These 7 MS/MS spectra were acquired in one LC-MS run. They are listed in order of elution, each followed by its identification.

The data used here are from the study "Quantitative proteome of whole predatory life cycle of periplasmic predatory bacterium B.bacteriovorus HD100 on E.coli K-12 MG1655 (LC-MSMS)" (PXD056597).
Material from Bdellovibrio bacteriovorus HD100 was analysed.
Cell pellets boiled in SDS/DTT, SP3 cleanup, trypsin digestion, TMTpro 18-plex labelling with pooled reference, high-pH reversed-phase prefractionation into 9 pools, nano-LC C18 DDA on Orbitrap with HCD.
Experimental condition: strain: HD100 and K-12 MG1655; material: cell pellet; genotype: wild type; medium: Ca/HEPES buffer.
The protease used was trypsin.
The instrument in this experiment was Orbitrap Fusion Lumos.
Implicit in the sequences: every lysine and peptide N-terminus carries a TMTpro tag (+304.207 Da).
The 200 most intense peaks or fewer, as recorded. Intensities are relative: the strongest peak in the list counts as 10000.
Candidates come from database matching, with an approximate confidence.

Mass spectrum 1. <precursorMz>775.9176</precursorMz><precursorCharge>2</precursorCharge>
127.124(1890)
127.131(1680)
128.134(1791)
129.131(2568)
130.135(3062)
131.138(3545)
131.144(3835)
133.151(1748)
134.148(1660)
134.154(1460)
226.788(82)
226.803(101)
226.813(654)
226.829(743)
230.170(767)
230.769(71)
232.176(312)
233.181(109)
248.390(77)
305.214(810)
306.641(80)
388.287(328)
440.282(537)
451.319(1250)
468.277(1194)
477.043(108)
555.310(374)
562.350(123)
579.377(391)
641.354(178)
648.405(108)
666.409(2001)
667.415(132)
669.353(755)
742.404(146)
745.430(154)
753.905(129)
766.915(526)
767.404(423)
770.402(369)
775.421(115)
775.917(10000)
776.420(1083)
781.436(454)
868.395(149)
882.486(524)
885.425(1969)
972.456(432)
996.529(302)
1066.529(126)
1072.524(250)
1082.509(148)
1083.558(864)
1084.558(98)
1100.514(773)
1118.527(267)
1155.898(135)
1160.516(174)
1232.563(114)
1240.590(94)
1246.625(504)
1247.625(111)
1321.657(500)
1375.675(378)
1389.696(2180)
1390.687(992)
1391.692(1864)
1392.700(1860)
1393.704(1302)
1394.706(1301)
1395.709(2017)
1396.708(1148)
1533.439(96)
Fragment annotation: 451.319 y1+ +K, 579.377 y2+ +Q, 666.409 y3+ +S, 781.436 y4+ +D, 882.486 y5+ +T, 996.529 y6+ +N, 1083.558 y7+ +S, 468.277 b1+ +Y, 555.310 b2+ +S, 669.353 b3+ +N, 770.402 b4+ +T, 885.425 b5+ +D, 972.456 b6+ +S, 1100.514 b7+ +Q, 562.350 y2-NH3+, 648.405 y3-H2O+, 1066.529 y7-NH3+, 868.395 b5-NH3+, 1082.509 b7-H2O+, 440.282 a1+, 641.354 a3+, 742.404 a4+, 1072.524 a7+, 766.915 parent-H2O++, 767.404 parent-NH3++, 775.917 parent++, 305.214 intact tag, 127.124 reporter, 127.131 reporter, 128.134 reporter, 129.131 reporter, 130.135 reporter, 131.138 reporter, 131.144 reporter, 133.151 reporter, 134.148 reporter, 134.154 reporter, 667.415 y3+ M+1, 776.420 parent++ M+1, 1084.558 y7+ M+1
Candidates, best first:
* YSNTDSQK | very high, 99%
Elemental formula: C54[13C]14H109N13[15N]4O23

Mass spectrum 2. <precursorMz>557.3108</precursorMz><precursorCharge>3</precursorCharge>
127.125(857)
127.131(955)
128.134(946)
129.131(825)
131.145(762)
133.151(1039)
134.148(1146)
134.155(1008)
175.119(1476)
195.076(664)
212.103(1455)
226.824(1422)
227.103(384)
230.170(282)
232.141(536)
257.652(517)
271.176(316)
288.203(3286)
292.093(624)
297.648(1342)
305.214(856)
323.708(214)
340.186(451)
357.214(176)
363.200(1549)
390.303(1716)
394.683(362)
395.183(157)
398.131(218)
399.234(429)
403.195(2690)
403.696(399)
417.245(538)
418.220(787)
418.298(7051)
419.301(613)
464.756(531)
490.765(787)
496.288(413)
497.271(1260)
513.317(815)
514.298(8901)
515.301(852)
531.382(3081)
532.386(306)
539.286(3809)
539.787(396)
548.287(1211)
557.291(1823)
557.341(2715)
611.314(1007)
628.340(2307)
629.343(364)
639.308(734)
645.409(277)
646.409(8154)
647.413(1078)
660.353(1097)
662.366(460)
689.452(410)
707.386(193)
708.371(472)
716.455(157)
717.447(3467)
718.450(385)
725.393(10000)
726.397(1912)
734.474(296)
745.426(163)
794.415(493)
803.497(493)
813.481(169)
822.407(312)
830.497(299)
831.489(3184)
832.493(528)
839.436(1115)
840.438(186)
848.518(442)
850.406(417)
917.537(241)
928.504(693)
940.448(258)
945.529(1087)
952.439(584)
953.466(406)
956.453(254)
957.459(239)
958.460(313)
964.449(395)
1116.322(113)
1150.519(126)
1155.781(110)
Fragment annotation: 175.119 y1+ +R, 288.203 y2+ +L, 417.245 y3+ +E, 514.298 y4+ +P, 257.652 y4++, 628.340 y5+ +N, 725.393 y6+ +P, 363.200 y6++, 839.436 y7+ +N, 418.298 b1+ +I, 531.382 b2+ +I, 646.409 b3+ +D, 717.447 b4+ +A, 831.489 b5+ +N, 945.529 b6+ +N, 271.176 y2-NH3+, 399.234 y3-H2O+, 496.288 y4-H2O+, 497.271 y4-NH3+, 611.314 y5-NH3+, 707.386 y6-H2O+, 708.371 y6-NH3+, 822.407 y7-NH3+, 813.481 b5-H2O+, 928.504 b6-NH3+, 390.303 a1+, 689.452 a4+, 803.497 a5+, 917.537 a6+, 212.103 int. NP, 227.103 int. PE, 340.186 int. PEL, 305.214 intact tag, 127.125 reporter, 127.131 reporter, 128.134 reporter, 129.131 reporter, 131.145 reporter, 133.151 reporter, 134.148 reporter, 134.155 reporter, 419.301 b1+ M+1, 515.301 y4+ M+1, 532.386 b2+ M+1, 629.343 y5+ M+1, 647.413 b3+ M+1, 718.450 b4+ M+1, 726.397 y6+ M+1, 832.493 b5+ M+1, 840.438 y7+ M+1
Candidates, best first:
* IIDANNPNPELR | very high, 99%
Elemental formula: C66[13C]7H121N19[15N]2O23

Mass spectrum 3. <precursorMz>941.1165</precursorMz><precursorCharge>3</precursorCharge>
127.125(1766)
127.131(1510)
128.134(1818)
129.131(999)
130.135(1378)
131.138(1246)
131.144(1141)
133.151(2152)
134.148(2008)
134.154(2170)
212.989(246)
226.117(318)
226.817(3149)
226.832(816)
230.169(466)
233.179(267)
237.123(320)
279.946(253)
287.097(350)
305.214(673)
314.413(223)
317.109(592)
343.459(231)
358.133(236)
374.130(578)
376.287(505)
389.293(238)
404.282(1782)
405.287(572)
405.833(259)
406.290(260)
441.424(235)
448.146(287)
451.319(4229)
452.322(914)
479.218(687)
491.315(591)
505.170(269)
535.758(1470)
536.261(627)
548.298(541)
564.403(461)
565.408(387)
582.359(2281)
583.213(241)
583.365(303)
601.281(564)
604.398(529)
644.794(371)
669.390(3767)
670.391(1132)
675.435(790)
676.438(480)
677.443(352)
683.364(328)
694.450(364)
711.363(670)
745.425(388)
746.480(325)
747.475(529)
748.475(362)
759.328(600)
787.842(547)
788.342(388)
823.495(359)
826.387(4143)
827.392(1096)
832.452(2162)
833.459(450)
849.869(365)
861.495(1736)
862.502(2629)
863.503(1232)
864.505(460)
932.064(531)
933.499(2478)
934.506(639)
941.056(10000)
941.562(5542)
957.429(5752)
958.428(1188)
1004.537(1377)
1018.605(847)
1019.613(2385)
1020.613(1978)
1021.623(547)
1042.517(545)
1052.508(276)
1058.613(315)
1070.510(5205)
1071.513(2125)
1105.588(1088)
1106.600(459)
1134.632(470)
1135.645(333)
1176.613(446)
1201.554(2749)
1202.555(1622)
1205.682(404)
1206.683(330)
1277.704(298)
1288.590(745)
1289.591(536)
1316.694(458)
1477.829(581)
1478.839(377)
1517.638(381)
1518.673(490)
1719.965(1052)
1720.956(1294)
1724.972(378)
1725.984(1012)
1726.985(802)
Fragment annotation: 451.319 y1+ +K, 582.359 y2+ +M, 669.390 y3+ +S, 832.452 y4+ +Y, 933.499 y5+ +T, 1004.537 y6+ +A, 1105.588 y7+ +T, 1176.613 y8+ +A, 548.298 b2+ +NE, 711.363 b3+ +Y, 826.387 b4+ +D, 957.429 b5+ +M, 1070.510 b6+ +L, 1201.554 b7+ +M, 1288.590 b8+ +S, 1052.508 b6-H2O+, 683.364 a3+, 1042.517 a6+, 287.097 int. NDG, 317.109 int. SND, 358.133 int. NDGA, 374.130 int. SNDG, 448.146 int. MSND, 305.214 intact tag, 127.125 reporter, 127.131 reporter, 128.134 reporter, 129.131 reporter, 130.135 reporter, 131.138 reporter, 131.144 reporter, 133.151 reporter, 134.148 reporter, 134.154 reporter, 452.322 y1+ M+1, 583.365 y2+ M+1, 670.391 y3+ M+1, 827.392 b4+ M+1, 833.459 y4+ M+1, 934.506 y5+ M+1, 958.428 b5+ M+1, 1071.513 b6+ M+1, 1106.600 y7+ M+1, 1202.555 b7+ M+1, 1289.591 b8+ M+1
Candidates, best first:
* NEYDMLMSNDGAATATYSMK | very high, 99%
Elemental formula: C107[13C]14H191N25[15N]4O41S3
Probable second peptide in the scan: VSLAADPVEEIK, charge 2, m/z 940.05; its peaks: 491.315 b2+, 564.403 y2+, 604.398 b3+, 675.435 b4+, 861.495 b6+, 1018.605 y6+

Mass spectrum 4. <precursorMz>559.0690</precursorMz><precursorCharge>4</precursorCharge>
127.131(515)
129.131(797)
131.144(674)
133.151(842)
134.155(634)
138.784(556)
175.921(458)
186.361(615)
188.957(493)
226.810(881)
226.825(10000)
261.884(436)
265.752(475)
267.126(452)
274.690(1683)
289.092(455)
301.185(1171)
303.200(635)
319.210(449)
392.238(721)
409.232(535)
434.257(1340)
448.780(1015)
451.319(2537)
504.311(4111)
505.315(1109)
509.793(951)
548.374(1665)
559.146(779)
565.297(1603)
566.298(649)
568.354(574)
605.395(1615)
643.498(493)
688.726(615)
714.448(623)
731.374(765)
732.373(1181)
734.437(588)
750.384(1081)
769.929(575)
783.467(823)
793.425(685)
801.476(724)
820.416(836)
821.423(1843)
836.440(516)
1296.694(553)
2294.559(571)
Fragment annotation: 451.319 y1+ +K, 548.374 y2+ +P, 274.690 y2++, 605.395 y3+ +G, 303.200 y3++, 734.437 y4+ +E, 504.311 b3+ +AGA, 714.448 b5+ +PL, 801.476 b6+ +S, 783.467 b6-H2O+, 127.131 reporter, 129.131 reporter, 131.144 reporter, 133.151 reporter, 134.155 reporter, 505.315 b3+ M+1
Candidates, best first:
* AGAPLSIEEVDLEGPK | high, 90%
Elemental formula: C87[13C]14H167N19[15N]4O32

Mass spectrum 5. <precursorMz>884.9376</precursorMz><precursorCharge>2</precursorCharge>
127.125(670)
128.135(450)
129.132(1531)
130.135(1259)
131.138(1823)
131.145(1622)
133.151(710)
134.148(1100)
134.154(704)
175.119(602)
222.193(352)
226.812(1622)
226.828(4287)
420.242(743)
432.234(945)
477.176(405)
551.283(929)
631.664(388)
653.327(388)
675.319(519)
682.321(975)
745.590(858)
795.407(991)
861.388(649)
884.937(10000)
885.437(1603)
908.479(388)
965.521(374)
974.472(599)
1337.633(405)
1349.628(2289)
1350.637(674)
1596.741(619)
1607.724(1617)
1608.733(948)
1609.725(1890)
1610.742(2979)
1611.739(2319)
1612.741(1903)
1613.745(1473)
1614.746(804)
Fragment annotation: 175.119 y1+ +R, 432.234 y3+ +WA, 675.319 y5+ +NE, 861.388 y7+ +GE, 974.472 y8+ +L, 1349.628 y11+ +MMI, 420.242 b1+ +D, 551.283 b2+ +M, 682.321 b3+ +M, 795.407 b4+ +I, 908.479 b5+ +L, 965.521 b6+ +G, 1337.633 b9+ +ENE, 884.937 parent++, 127.125 reporter, 128.135 reporter, 129.132 reporter, 130.135 reporter, 131.138 reporter, 131.145 reporter, 133.151 reporter, 134.148 reporter, 134.154 reporter, 885.437 parent++ M+1, 1350.637 y11+ M+1
Candidates, best first:
* DMMILGENEWAR | very high, 99%
Elemental formula: C70[13C]7H122N18[15N]2O23S2

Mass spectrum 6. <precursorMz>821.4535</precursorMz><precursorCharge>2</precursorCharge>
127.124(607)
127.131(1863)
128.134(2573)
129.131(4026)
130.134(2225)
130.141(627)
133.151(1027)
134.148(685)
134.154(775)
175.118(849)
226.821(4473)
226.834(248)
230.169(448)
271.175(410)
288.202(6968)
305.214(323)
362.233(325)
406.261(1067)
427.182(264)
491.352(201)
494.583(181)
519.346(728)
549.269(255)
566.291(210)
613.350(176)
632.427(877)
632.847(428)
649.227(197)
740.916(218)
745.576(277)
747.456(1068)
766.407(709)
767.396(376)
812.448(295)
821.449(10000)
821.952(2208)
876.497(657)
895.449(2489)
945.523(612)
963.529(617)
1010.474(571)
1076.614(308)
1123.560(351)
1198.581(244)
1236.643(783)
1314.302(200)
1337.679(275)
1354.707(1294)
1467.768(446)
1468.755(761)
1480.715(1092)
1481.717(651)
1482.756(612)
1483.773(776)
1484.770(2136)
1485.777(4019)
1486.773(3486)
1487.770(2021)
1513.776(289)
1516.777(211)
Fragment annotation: 175.118 y1+ +R, 288.202 y2+ +L, 566.291 y4+ +YD, 766.407 y6+ +SI, 895.449 y7+ +E, 1010.474 y8+ +D, 1123.560 y9+ +I, 1236.643 y10+ +L, 406.261 b1+ +T, 519.346 b2+ +L, 632.427 b3+ +I, 747.456 b4+ +D, 876.497 b5+ +E, 963.529 b6+ +S, 1076.614 b7+ +I, 1354.707 b9+ +YD, 271.175 y2-NH3+, 549.269 y4-NH3+, 945.523 b6-H2O+, 491.352 a2+, 812.448 parent-H2O++, 821.449 parent++, 305.214 intact tag, 127.124 reporter, 127.131 reporter, 128.134 reporter, 129.131 reporter, 130.134 reporter, 130.141 reporter, 133.151 reporter, 134.148 reporter, 134.154 reporter, 821.952 parent++ M+1
Candidates, best first:
* TLIDESIYDLR | very high, 99%
Elemental formula: C67[13C]7H121N15[15N]2O24

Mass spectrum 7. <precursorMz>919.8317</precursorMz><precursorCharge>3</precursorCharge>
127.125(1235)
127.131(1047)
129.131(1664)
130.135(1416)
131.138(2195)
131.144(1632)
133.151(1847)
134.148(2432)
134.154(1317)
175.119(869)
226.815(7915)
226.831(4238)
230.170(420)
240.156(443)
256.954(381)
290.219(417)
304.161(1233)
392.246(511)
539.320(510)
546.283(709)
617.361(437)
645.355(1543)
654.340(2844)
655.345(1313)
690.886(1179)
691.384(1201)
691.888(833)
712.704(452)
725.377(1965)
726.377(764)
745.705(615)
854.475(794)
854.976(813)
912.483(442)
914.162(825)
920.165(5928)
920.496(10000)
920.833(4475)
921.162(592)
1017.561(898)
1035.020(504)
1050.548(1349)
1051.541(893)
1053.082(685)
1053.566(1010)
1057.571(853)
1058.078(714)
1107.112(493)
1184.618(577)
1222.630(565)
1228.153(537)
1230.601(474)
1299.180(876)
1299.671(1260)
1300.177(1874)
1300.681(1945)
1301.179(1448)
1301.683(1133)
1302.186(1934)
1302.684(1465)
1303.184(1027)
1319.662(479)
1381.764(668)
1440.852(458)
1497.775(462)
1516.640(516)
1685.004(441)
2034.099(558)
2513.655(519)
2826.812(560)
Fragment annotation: 175.119 y1+ +R, 304.161 y2+ +E, 546.283 y4+ +IE, 645.355 y5+ +V, 690.886 y9++, 854.475 y12++ +VLD, 392.246 b1+ +S, 539.320 b2+ +F, 654.340 b3+ +D, 725.377 b4+ +A, 1050.548 b7+ +PLD, 914.162 parent-NH3+++, 127.125 reporter, 127.131 reporter, 129.131 reporter, 130.135 reporter, 131.138 reporter, 131.144 reporter, 133.151 reporter, 134.148 reporter, 134.154 reporter, 655.345 b3+ M+1, 691.384 y9++ M+1, 691.888 y9++ M+2, 726.377 b4+ M+1, 854.976 y12++ M+1
Candidates, best first:
* SFDAPLDVLDSKTDVIEER | very high, 99%
Elemental formula: C109[13C]14H199N25[15N]4O41